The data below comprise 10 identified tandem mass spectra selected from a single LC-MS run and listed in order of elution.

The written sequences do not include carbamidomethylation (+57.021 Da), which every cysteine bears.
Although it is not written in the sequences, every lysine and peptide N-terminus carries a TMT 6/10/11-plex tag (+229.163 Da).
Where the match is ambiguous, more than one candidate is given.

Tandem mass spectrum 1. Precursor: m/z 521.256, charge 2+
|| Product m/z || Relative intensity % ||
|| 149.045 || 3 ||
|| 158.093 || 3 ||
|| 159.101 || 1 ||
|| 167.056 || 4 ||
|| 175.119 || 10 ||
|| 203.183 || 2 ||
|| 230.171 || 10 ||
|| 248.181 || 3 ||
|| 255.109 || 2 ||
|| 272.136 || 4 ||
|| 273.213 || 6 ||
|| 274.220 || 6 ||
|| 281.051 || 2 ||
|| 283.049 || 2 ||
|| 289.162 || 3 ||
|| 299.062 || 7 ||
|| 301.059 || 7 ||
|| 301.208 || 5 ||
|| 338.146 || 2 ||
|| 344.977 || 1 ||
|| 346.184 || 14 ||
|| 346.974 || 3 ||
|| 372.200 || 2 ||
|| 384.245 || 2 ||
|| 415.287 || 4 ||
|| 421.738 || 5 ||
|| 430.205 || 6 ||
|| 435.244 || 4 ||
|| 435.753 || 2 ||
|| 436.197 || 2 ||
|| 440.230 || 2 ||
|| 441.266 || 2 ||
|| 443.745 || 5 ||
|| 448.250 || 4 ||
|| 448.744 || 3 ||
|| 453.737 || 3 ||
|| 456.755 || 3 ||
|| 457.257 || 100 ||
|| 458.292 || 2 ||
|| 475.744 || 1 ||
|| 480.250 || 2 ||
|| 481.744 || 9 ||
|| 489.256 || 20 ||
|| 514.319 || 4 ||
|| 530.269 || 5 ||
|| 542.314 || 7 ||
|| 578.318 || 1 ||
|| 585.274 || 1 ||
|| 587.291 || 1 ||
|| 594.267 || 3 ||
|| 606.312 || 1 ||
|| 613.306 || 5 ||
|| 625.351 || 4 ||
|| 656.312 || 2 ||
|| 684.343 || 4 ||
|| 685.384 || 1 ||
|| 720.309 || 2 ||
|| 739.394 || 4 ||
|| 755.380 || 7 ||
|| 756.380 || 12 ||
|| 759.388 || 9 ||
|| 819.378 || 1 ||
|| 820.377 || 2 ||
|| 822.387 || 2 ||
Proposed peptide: AM[Oxidation]GTM[Oxidation]NR, probability 0.90
Assignments:
158.093 y1-NH3
175.119 y1
230.171 intact tag
272.136 y2-NH3
273.213 a1
289.162 y2
301.208 b1
372.200 y3-CH4SO
384.245 b2-CH4SO
436.197 y3
441.266 b3-CH4SO
489.256 parent-CH4SO^2
530.269 y5-CH4SO
542.314 b4-CH4SO
578.318 a4
594.267 y5
606.312 b4

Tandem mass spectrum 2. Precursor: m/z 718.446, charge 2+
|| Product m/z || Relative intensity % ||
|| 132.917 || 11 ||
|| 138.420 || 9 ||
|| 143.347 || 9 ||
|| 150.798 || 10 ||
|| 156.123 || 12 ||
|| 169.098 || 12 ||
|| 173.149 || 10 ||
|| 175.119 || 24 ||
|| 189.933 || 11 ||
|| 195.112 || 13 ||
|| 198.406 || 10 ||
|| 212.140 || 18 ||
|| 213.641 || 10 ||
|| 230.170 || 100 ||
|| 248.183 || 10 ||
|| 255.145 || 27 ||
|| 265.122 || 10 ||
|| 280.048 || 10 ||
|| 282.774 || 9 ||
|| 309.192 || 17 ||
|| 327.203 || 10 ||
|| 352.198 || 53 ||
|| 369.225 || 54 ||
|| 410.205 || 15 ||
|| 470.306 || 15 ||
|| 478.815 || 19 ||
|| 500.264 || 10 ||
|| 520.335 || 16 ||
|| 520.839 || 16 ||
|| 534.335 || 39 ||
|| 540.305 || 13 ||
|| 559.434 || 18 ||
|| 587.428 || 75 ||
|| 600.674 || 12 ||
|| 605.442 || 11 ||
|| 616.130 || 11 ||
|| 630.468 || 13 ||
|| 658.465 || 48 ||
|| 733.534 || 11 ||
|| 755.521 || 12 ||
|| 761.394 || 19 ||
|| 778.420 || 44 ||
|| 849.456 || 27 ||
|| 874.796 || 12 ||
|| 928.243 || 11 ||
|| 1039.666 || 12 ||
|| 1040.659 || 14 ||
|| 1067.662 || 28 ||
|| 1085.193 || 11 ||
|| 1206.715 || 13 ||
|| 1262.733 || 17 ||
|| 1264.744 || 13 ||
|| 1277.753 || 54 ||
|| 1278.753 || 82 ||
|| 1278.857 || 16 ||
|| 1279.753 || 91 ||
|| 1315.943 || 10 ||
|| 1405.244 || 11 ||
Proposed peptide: KAPPSQPPR, probability 0.99
Assignments:
175.119 y1
230.170 intact tag
255.145 y2-NH3
352.198 y3-NH3
369.225 y3
410.205 PPSQ internal
470.306 b5^2
534.335 b6^2
559.434 a1
587.428 b1
630.468 a2
658.465 b2
755.521 b3
761.394 y7-NH3
778.420 y7
849.456 y8
1039.666 a6
1067.662 b6

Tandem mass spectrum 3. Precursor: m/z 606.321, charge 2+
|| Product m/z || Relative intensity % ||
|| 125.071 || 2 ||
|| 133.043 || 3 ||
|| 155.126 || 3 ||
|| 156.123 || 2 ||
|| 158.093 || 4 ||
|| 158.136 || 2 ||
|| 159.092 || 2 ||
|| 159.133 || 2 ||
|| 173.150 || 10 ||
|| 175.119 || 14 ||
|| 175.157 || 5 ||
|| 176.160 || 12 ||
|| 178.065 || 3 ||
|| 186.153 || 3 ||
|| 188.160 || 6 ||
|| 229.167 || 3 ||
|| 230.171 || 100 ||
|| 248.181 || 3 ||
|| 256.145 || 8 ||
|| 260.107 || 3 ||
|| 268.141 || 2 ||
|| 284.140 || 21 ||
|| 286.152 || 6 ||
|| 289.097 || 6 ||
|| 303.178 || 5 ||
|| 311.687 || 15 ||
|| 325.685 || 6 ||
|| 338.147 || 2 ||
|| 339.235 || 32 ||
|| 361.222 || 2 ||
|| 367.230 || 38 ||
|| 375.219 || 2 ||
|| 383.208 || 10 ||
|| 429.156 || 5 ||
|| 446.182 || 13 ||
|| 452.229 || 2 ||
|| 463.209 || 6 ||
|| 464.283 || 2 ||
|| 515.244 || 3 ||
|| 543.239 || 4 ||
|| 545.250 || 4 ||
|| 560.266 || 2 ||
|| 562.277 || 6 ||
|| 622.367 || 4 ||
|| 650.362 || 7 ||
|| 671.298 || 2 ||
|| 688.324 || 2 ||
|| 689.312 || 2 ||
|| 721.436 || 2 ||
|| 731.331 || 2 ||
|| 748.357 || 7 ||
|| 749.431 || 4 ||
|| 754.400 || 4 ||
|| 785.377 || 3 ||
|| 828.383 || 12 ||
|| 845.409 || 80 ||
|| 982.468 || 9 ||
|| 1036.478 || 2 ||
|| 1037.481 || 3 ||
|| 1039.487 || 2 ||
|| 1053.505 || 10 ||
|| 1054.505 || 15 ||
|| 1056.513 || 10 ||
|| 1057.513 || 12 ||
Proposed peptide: HPWVCQR, probability 0.99
Assignments:
133.043 Imm-C(cam)
158.093 y1-NH3
159.092 Imm-W
175.119 y1
230.171 intact tag
256.145 PW-CO internal
260.107 VC internal
284.140 PW internal
286.152 y2-NH3
289.097 CQ internal
303.178 y2
339.235 a1
367.230 b1
375.219 b4^2
383.208 PWV internal
446.182 y3-NH3
463.209 y3
464.283 b2
543.239 PWVC internal
545.250 y4-NH3
562.277 y4
622.367 a3
650.362 b3
671.298 PWVCQ internal
721.436 a4
731.331 y5-NH3
748.357 y5
749.431 b4
828.383 y6-NH3
845.409 y6

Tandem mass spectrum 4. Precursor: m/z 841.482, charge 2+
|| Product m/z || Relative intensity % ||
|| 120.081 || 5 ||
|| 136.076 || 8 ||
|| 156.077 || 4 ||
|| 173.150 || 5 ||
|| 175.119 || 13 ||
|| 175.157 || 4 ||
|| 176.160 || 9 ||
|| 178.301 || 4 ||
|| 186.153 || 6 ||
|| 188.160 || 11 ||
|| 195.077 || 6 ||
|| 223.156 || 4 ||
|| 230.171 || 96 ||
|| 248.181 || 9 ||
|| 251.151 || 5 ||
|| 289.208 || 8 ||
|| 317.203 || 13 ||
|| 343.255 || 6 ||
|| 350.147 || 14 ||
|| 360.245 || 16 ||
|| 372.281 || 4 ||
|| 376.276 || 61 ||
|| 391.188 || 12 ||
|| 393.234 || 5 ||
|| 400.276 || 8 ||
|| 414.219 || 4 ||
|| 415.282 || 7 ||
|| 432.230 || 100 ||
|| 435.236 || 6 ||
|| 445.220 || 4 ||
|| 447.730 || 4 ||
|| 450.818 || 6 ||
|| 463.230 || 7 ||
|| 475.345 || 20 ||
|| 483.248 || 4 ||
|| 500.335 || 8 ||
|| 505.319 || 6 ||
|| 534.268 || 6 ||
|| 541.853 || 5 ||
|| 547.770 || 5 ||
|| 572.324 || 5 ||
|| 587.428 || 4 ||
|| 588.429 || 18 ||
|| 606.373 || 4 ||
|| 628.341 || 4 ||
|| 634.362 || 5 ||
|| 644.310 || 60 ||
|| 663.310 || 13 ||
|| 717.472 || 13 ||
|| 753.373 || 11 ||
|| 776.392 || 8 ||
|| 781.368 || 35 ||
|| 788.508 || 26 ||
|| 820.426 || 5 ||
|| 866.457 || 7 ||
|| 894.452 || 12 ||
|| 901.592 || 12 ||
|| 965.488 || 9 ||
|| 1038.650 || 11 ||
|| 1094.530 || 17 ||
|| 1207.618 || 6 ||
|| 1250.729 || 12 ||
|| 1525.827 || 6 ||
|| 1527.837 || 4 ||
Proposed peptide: SDPDHLAELVK, probability 0.99
Assignments:
223.156 HL-CO internal
230.171 intact tag
251.151 HL internal
289.208 a1
317.203 b1
350.147 PDH internal
376.276 y1
391.188 b5^2
414.219 b2-H2O
432.230 b2
447.730 b6^2
463.230 PDHL internal
475.345 y2
483.248 b7^2
534.268 PDHLA internal
547.770 b8^2
588.429 y3
644.310 b4
663.310 PDHLAE internal
717.472 y4
753.373 a5
781.368 b5
788.508 y5
866.457 a6
894.452 b6
901.592 y6
965.488 b7
1038.650 y7
1094.530 b8
1207.618 b9
1250.729 y9

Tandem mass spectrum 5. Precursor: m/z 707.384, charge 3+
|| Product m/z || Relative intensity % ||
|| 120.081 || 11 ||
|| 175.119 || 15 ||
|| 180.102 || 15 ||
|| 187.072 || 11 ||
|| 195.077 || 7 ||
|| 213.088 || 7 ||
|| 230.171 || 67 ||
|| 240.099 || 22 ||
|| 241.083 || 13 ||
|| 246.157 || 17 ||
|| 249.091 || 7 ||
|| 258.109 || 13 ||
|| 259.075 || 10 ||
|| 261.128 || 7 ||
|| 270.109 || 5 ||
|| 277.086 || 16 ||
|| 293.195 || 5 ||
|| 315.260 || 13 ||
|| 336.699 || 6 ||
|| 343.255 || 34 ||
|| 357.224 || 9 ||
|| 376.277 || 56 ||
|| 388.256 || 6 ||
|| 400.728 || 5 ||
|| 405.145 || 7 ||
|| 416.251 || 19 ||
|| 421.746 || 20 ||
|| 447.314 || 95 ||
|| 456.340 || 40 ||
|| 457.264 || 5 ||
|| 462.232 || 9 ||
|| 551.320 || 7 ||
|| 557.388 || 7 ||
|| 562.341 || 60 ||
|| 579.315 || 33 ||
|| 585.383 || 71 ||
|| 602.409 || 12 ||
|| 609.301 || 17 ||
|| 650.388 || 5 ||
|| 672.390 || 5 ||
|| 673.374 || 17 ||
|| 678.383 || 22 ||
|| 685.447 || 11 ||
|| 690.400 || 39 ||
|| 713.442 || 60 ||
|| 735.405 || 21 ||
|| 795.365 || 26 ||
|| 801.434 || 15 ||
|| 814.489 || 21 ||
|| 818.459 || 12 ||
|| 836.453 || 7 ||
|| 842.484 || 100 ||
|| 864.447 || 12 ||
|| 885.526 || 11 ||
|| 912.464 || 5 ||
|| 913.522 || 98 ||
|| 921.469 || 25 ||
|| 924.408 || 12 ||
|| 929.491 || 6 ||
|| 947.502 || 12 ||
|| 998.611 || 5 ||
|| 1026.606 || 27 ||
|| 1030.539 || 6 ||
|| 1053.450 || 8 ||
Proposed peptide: LLEQEALM[Oxidation]EQQDAK, probability 0.99
Assignments:
187.072 DA internal
230.171 intact tag
240.099 EQ-H2O internal
249.091 M[Oxidation]E-CO internal
258.109 EQ internal
259.075 M[Oxidation]E-H2O internal
261.128 LM[Oxidation] internal
277.086 M[Oxidation]E internal
315.260 a1
336.699 y4-H2O^2
343.255 b1
376.277 y1
400.728 y5-H2O^2
405.145 M[Oxidation]EQ internal
447.314 y2
456.340 b2
557.388 a3
562.341 y3
585.383 b3
672.390 y4-H2O
673.374 y4-NH3
685.447 a4
690.400 y4
713.442 b4
801.434 y5-NH3
814.489 a5
818.459 y5
842.484 b5
885.526 a6
913.522 b6
929.491 y6-H2O
947.502 y6
998.611 a7
1026.606 b7
1030.539 y7-CH4SO

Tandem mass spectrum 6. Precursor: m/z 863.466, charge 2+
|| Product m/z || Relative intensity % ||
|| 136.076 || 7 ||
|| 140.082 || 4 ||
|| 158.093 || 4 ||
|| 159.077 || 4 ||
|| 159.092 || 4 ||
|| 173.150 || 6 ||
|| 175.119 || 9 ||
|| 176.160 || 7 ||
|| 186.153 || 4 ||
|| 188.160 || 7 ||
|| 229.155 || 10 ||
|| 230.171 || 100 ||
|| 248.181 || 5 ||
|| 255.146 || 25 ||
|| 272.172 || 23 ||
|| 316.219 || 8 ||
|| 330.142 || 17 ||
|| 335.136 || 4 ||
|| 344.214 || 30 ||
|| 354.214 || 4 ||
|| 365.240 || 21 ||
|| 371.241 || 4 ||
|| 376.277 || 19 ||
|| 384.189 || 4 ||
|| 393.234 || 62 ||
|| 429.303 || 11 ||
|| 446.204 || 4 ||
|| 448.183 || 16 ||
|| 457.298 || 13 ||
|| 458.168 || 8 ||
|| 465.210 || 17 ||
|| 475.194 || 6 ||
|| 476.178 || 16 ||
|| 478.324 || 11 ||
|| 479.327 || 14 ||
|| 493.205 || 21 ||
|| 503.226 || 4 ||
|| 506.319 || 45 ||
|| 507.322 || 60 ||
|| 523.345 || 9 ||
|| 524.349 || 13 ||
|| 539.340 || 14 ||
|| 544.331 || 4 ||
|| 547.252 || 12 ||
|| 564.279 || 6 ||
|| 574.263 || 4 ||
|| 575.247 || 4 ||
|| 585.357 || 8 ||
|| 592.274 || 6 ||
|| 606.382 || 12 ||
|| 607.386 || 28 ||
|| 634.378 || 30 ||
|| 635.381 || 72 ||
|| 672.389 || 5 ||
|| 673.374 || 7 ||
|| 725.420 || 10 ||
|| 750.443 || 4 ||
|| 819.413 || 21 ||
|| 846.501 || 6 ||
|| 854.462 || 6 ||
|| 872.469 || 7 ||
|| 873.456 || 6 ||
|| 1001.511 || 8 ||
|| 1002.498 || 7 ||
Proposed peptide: NLQSAEEWYK, probability 0.99
Assignments:
136.076 Imm-Y
159.092 Imm-W
230.171 intact tag
316.219 a1
344.214 b1
376.277 y1
429.303 a2
457.298 b2
539.340 y2
585.357 b3
672.389 b4
725.420 y3
854.462 y4
872.469 b6
1001.511 b7

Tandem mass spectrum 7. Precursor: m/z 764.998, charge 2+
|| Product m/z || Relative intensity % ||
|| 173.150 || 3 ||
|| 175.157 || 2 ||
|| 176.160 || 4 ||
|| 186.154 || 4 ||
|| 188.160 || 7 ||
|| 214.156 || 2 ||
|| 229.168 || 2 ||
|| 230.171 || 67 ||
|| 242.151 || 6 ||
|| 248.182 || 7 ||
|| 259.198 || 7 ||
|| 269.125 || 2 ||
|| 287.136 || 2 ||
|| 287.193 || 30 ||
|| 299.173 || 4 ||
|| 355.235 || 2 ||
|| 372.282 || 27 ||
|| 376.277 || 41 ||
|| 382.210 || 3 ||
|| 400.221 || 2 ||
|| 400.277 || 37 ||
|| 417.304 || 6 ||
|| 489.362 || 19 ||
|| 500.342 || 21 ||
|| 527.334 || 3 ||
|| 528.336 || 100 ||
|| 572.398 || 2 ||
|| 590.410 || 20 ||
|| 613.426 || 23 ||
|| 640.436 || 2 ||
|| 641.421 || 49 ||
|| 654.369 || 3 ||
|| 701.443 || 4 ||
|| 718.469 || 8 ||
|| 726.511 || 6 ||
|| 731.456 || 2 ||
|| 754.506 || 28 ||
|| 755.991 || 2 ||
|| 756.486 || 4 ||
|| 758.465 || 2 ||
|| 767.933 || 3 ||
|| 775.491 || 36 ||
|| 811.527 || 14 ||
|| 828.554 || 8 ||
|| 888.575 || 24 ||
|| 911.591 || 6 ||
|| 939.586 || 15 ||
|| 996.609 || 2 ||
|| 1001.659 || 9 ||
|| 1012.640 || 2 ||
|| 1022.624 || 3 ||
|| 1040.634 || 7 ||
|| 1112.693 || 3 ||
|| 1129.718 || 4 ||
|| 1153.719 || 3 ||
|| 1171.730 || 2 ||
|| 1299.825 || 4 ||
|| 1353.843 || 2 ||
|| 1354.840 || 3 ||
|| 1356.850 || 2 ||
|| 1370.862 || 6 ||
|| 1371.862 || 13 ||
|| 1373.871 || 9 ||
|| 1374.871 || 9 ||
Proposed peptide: GLQILGQTLK, probability 0.99
Assignments:
214.156 LQ-CO internal
230.171 intact tag
242.151 LQ internal
259.198 a1
269.125 GQT-H2O internal
287.136 GQT internal
287.193 b1
299.173 LGQ internal
355.235 LQI internal
372.282 a2
376.277 y1
400.221 LGQT internal
400.277 b2
489.362 y2
500.342 a3
528.336 b3
572.398 y3-H2O
590.410 y3
613.426 a4
641.421 b4
701.443 y4-NH3
718.469 y4
726.511 a5
754.506 b5
755.991 parent-H2O^2
756.486 parent-NH3^2
758.465 y5-NH3
775.491 y5
811.527 b6
888.575 y6
911.591 a7
939.586 b7
1001.659 y7
1012.640 a8
1022.624 b8-H2O
1040.634 b8
1112.693 y8-NH3
1129.718 y8
1153.719 b9

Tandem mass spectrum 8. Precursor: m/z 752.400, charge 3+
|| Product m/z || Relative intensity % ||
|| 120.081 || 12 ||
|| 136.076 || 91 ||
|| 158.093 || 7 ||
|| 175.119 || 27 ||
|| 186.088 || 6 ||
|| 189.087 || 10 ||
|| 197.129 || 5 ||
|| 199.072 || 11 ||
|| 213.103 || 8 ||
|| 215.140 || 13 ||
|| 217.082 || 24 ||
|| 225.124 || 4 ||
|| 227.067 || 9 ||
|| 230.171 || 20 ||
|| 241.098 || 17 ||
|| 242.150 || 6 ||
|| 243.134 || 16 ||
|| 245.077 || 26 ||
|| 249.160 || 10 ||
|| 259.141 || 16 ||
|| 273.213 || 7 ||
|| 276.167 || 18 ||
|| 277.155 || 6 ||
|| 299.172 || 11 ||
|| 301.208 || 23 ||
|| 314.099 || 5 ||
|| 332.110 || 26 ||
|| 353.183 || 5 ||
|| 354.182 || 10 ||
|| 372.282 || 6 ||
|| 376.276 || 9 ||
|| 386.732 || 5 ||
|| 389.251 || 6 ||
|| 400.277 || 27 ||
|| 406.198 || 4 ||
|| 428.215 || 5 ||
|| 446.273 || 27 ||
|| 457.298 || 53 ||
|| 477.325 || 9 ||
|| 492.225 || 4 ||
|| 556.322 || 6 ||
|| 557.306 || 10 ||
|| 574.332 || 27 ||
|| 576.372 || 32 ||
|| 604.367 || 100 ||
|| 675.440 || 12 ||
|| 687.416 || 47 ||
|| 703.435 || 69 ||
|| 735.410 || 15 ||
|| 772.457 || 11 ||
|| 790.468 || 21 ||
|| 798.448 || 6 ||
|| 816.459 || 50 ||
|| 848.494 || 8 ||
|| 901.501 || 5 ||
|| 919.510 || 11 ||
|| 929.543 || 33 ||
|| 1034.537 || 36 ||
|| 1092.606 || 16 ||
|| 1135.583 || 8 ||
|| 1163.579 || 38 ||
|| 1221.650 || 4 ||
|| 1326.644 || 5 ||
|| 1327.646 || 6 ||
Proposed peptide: AVGFVSEDEYLEIQGITR, probability 0.99
Assignments:
120.081 Imm-F
136.076 Imm-Y
158.093 y1-NH3
175.119 y1
186.088 QG internal
189.087 SE-CO internal
197.129 IT-H2O internal
199.072 SE-H2O internal
215.140 IT internal
217.082 SE internal
225.124 LE-H2O internal
227.067 ED-H2O internal
230.171 intact tag
242.150 IQ internal
243.134 LE internal
245.077 ED internal
249.160 YL-CO internal
259.141 y2-NH3
273.213 a1
276.167 y2
277.155 YL internal
299.172 IQG internal
301.208 b1
314.099 SED-H2O internal
332.110 SED internal
372.282 a2
389.251 y3
400.277 b2
406.198 EYL internal
428.215 EIQG internal
446.273 y4
457.298 b3
556.322 y5-H2O
557.306 y5-NH3
574.332 y5
576.372 a4
604.367 b4
675.440 a5
687.416 y6
703.435 b5
772.457 b6-H2O
790.468 b6
798.448 y7-H2O
816.459 y7
901.501 b7-H2O
919.510 b7
929.543 y8
1034.537 b8
1092.606 y9
1135.583 a9
1163.579 b9
1221.650 y10
1326.644 b10
1327.646 b10 isotope

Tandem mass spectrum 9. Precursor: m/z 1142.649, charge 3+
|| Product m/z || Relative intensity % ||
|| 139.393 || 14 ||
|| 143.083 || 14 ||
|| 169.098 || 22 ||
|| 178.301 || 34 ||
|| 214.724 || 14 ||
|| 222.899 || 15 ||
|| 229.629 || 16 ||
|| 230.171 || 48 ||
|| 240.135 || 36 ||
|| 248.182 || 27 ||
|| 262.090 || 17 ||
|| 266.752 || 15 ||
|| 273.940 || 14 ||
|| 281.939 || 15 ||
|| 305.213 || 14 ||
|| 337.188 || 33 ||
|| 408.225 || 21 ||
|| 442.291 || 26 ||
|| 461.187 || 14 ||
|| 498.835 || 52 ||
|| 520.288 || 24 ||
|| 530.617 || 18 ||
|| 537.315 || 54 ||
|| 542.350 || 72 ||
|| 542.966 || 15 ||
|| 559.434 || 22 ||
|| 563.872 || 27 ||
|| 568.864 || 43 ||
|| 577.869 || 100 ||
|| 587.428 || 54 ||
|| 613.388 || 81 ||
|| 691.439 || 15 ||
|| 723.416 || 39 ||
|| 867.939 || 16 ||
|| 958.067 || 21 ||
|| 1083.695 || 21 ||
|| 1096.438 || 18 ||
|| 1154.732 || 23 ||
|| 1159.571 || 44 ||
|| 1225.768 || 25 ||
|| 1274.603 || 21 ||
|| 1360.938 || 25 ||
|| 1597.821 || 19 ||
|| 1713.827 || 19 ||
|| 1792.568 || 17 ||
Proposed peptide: KPAAGLSAAPVPPAAAPLLDFSSDSVPPAPR, probability 0.90
Assignments:
143.083 AA internal
169.098 PA internal
230.171 intact tag
240.135 PAA internal
337.188 PPAA internal
408.225 PPAAA internal
442.291 b5^2
498.835 b6^2
520.288 y5-NH3
537.315 y5
542.350 b7^2
559.434 a1
568.864 b8-H2O^2
577.869 b8^2
587.428 b1
613.388 b9^2
723.416 y7
1083.695 b7
1154.732 b8
1159.571 y11
1225.768 b9
1274.603 y12
1597.821 y15

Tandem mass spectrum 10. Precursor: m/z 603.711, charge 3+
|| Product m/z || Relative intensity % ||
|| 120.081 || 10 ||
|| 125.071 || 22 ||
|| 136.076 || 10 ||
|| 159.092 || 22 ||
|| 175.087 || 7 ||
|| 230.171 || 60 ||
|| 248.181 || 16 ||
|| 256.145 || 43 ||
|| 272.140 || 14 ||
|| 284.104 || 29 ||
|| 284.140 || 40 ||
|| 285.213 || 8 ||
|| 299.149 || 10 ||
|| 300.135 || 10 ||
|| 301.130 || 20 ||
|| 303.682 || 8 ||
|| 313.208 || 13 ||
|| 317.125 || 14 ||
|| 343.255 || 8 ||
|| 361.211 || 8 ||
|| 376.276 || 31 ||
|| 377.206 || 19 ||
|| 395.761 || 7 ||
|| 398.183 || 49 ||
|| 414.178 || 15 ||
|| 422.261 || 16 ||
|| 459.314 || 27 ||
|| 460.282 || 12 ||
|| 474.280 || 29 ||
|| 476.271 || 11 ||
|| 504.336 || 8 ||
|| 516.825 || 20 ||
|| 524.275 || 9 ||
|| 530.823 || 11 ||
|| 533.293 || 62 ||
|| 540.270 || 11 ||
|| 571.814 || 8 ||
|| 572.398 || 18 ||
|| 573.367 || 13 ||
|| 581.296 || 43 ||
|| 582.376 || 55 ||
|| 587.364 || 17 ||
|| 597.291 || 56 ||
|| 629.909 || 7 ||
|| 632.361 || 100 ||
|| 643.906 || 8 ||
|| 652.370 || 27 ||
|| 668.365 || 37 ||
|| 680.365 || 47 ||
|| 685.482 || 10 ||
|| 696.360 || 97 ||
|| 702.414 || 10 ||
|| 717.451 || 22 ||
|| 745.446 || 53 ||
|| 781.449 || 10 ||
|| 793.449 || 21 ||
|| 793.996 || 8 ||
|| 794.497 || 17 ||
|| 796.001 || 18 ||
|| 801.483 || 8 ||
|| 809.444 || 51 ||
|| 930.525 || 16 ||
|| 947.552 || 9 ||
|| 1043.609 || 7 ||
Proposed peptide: YGRIVEILLM[Oxidation]K, probability 0.90
Assignments:
136.076 Imm-Y
230.171 intact tag
303.682 b3^2
376.276 y1
422.261 a2
459.314 y2-CH4SO
474.280 b6^2
530.823 b7^2
572.398 y3-CH4SO
582.376 parent-CH4SO^3
587.364 b8^2
643.906 b9^2
685.482 y4-CH4SO
702.414 b4-NH3
801.483 b5-NH3
930.525 b6-NH3
947.552 b6
1043.609 b7-NH3

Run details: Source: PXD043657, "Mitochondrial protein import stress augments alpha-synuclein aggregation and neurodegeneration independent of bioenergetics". The biological material was derived from Mus musculus. Digest: trypsin. Run on Orbitrap Fusion Lumos.